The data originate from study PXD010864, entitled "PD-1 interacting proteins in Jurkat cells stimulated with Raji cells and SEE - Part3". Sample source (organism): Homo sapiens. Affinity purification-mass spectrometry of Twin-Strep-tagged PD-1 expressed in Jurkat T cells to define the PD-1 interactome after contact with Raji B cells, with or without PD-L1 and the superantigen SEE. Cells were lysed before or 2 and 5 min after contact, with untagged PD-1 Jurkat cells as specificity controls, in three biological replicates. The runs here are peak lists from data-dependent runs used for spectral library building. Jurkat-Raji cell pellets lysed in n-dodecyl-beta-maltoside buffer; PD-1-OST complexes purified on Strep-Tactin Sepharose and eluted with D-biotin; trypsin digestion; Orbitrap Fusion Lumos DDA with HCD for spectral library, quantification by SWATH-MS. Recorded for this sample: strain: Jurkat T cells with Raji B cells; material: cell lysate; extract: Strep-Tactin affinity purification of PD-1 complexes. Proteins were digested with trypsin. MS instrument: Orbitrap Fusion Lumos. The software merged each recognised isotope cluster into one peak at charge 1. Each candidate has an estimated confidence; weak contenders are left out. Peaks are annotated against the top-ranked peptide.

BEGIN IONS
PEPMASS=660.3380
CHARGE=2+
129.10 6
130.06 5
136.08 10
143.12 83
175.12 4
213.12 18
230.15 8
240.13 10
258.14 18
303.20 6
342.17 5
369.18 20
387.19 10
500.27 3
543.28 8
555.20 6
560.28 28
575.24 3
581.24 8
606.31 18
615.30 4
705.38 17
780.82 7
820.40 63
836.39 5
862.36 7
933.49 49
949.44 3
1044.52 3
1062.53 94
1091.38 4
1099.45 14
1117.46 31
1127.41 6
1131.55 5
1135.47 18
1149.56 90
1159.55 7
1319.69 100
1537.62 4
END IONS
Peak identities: [(303.20, "y3"), (606.31, "y6"), (705.38, "y7"), (820.40, "y8"), (933.49, "y9"), (1062.53, "y10"), (1149.56, "y11"), (258.14, "b2"), (387.19, "b3"), (500.27, "b4"), (615.30, "b5"), (129.10, "y1-H2O"), (1044.52, "y10-H2O"), (1131.55, "y11-H2O"), (240.13, "b2-H2O"), (369.18, "b3-H2O"), (143.12, "a1"), (230.15, "a2")]
Best hit: (+57.02)-LSEIDVSSEGVK [55%]
Measured neutral mass: 1318.661 Da